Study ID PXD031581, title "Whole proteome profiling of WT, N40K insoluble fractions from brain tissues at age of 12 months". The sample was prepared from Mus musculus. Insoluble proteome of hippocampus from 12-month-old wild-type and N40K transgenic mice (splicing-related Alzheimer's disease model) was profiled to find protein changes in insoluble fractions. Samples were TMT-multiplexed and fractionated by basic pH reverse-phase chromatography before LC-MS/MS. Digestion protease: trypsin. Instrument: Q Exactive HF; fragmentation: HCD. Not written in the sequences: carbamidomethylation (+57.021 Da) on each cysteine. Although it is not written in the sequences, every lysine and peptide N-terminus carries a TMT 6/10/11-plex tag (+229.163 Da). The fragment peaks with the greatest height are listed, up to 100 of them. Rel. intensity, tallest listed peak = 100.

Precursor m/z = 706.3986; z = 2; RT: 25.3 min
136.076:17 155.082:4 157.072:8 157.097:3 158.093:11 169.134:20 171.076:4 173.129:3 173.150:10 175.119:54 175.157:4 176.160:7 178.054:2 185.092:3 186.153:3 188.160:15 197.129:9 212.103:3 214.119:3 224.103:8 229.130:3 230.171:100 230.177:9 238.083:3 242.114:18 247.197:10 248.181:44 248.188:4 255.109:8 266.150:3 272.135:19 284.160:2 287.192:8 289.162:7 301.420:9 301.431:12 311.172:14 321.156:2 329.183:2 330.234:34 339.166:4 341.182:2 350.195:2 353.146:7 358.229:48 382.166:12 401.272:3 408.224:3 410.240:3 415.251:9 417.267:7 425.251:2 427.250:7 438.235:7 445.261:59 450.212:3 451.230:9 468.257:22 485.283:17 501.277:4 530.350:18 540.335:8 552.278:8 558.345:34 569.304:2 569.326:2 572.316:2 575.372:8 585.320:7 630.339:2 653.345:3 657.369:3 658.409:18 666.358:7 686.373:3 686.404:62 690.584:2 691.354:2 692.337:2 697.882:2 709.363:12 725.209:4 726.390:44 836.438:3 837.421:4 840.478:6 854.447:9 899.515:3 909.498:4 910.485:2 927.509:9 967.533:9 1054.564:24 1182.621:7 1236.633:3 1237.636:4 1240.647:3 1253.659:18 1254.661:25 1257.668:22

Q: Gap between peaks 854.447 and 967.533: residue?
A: A residue mass of 113.084, that of leucine or isoleucine (L/I), matches the observed gap of 113.086.

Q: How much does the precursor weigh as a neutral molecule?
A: Multiplying (m/z − 1.00728) by 2 gives a neutral mass of 1410.783 Da.

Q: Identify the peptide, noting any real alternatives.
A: QSIQPGSPVNR
Chance of being right: 0.99

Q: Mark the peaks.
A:
175.119  y1 +R
289.162  y2 +N
485.283  y4 +PV
572.316  y5 +S
726.390  y7 +PG
854.447  y8 +Q
967.533  y9 +I
1054.564  y10 +S
358.229  b1 +Q
445.261  b2 +S
558.345  b3 +I
686.404  b4 +Q
840.478  b6 +PG
927.509  b7 +S
158.093  y1-NH3
272.135  y2-NH3
468.257  y4-NH3
709.363  y7-NH3
836.438  y8-H2O
837.421  y8-NH3
427.250  b2-H2O
540.335  b3-H2O
909.498  b7-H2O
910.485  b7-NH3
330.234  a1
417.267  a2
530.350  a3
658.409  a4
899.515  a7
697.882  p-NH3++
155.082  internal-PG
157.097  internal-SP-CO
169.134  internal-PV-CO
185.092  internal-SP
197.129  internal-PV
214.119  internal-VN
224.103  internal-PGS-H2O
242.114  internal-PGS
266.150  internal-SPV-H2O
284.160  internal-SPV
311.172  internal-PVN
329.183  internal-SIQ
339.166  internal-PGSP
341.182  internal-GSPV
438.235  internal-PGSPV
552.278  internal-PGSPVN
230.171  whole tag